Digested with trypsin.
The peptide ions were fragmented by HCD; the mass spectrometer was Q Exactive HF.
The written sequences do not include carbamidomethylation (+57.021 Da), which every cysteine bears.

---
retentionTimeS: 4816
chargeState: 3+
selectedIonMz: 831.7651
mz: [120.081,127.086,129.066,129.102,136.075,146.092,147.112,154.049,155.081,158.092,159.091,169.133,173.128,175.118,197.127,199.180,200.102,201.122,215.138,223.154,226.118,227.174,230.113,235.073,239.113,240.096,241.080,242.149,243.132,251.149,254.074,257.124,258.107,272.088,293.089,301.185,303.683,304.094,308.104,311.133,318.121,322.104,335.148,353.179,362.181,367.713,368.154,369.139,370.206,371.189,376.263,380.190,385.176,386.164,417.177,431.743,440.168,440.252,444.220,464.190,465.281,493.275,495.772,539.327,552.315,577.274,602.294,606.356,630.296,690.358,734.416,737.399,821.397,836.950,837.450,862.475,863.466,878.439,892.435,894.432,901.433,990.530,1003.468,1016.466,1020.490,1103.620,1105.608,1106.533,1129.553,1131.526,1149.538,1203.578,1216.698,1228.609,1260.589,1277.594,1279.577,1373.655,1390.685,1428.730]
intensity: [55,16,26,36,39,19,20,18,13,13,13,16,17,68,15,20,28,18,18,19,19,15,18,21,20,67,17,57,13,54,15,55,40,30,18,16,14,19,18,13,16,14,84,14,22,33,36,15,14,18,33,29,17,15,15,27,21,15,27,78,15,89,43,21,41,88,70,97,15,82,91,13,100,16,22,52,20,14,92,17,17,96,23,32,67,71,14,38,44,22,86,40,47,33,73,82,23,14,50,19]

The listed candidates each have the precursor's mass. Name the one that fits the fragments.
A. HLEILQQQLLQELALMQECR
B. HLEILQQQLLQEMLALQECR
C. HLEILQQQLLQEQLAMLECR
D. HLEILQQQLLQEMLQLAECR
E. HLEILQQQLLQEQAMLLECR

Option E.

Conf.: 99%
Peak labels: 158.092 y1-NH3; 175.118 y1; 199.180 IL-CO internal; 200.102 QA internal; 215.138 LE-CO internal; 223.154 a2; 227.174 IL internal; 230.113 QE-CO internal; 240.096 QE-H2O internal; 242.149 LQ internal; 243.132 LE internal; 251.149 b2; 257.124 QQ internal; 258.107 QE internal; 303.683 b5^2; 318.121 y2-NH3; 335.148 y2; 353.179 LQE-H2O internal; 362.181 b3-H2O; 367.713 b6^2; 368.154 QEQ-H2O internal; 370.206 LQQ internal; 371.189 LQE internal; 380.190 b3; 386.164 QEQ internal; 431.743 b7^2; 464.190 y3; 465.281 a4; 493.275 b4; 495.772 b8^2; 552.315 b9^2; 577.274 y4; 606.356 b5; 630.296 y10-H2O^2; 690.358 y5; 734.416 b6; 737.399 b12^2; 821.397 y6; 836.950 b14^2; 837.450 b14^2 13C; 862.475 b7; 892.435 y7; 990.530 b8; 1003.468 y8-NH3; 1020.490 y8; 1103.620 b9; 1131.526 y9-H2O; 1149.538 y9; 1216.698 b10; 1277.594 y10; 1373.655 y11-NH3; 1390.685 y11